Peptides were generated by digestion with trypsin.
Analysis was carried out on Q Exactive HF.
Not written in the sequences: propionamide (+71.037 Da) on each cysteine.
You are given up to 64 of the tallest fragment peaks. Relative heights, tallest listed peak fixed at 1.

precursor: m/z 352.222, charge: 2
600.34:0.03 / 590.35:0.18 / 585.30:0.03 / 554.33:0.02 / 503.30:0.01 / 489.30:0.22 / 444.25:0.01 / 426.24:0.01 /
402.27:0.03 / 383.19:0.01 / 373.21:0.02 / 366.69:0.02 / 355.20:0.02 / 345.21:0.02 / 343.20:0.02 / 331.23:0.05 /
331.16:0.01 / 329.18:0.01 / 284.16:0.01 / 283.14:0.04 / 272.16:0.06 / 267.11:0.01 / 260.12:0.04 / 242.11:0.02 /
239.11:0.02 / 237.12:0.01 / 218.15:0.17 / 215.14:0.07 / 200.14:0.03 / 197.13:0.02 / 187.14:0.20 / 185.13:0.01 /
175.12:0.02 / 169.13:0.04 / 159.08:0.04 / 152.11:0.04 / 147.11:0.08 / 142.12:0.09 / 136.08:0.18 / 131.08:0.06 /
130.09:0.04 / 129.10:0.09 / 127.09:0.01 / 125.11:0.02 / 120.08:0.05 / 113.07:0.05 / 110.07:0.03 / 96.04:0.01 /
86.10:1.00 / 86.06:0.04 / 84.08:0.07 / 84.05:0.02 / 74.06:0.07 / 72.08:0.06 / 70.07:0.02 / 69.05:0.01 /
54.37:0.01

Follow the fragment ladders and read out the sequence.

The uncharged mass of the precursor at m/z 352.222 (2+) is 702.429 Da.

The y ladder begins at 19.018 (water plus a proton) and is read from the C-terminus:
y1 147.11: +128.09 = K
y2 218.15: +71.04 = A
y3 331.23: +113.08 = L/I
y4 402.27: +71.04 = A
y5 489.30: +87.03 = S
y6 590.35: +101.05 = T
Delta (MH+ - last y): 113.09 = L/I

b series, read from the N-terminus, starting from a proton (1.007):
b2 215.14: +214.13 = tentatively L/I + T, order unknown
b4 373.21: +158.07 = tentatively A + S, or G + T, order unknown
From the last b ion up to MH+ less water: 312.22 = a gap consistent with R + R

The spectrum matches LTSAIAK, whose calculated mass is 702.428 Da. The masses do not tell L from I, so that choice is not read from the ladders.

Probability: 99%
Fragment annotation: y1 147.11; y2 218.15; y3 331.23; y4 402.27; y5 489.30; y6 590.35; b2 215.14; b4 373.21; y1-H2O 129.10; y1-NH3 130.09; y2-H2O 200.14; b2-H2O 197.13; b4-H2O 355.20; a2 187.14; a4 345.21; internal SA-CO 131.08; internal SA 159.08; internal AI 185.13; internal TSA-H2O 242.11; internal TSA 260.12; internal SAI 272.16; internal SAIA 343.20; imm(T) 74.06; imm(K-NH3) 84.08; imm(L/I) 86.10